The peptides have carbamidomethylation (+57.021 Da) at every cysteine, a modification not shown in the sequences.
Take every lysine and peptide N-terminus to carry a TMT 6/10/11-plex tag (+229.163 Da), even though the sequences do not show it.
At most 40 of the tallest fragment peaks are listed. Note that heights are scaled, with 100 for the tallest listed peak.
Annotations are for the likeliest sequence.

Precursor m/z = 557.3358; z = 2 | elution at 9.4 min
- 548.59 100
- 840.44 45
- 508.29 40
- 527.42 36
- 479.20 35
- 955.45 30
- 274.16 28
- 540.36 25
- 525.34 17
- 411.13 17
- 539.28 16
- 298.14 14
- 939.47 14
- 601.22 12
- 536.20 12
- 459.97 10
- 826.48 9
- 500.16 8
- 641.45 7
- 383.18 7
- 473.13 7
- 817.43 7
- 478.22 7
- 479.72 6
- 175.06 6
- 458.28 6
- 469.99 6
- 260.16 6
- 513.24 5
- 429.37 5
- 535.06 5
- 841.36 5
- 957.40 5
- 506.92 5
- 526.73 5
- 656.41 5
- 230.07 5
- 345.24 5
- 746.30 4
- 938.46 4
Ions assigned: 175.06 is y(1) +R | 274.16 is y(2) +V | 500.16 is y(4) +PE | 656.41 is y(5) +R | 458.28 is b(2) +VE | 840.44 is b(5) +RPE | 939.47 is b(6) +V | 548.59 is prec-H2O++ | 841.36 is b(5) isotope
Plausible peptides:
* VERPEVR | moderate
Neutral mass: 1112.657 Da

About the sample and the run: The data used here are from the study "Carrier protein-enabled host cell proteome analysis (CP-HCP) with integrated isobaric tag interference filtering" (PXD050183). The sample under study is from Escherichia coli. Experimental condition: strain: DH5-alpha; material: cell lysate digest; medium: LB broth. Digestion enzyme: trypsin. Recorded with CID fragmentation (instrument: Orbitrap Fusion). Fragment masses are of low resolution, good to about 0.5 m/z.